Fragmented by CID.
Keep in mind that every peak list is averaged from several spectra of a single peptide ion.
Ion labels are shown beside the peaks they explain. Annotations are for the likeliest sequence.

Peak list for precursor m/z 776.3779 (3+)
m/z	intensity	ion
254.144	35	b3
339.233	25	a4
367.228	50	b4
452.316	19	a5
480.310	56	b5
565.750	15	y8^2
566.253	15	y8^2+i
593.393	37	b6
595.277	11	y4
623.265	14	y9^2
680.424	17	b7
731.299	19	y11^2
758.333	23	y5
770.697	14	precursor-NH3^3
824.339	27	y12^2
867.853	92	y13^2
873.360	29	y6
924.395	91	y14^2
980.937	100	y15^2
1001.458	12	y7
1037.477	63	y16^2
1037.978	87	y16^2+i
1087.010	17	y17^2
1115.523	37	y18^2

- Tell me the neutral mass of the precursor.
  2326.112 Da; that is (m/z − 1.00728) times 3.

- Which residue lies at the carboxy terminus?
  It is arginine (R).

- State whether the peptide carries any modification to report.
  No, there is none to report.

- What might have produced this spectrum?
  PGVILLSWTDDEKDYQYER (0.99)

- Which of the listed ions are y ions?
  y4, y5, y6, y7, y8, y9, y11, y12, y13, y14, y15, y16, y17 and y18.

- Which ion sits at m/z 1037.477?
  Identity of m/z 1037.477: y16^2 - the last 16 residues (ILLSWTDDEKDYQYER), charge 2+.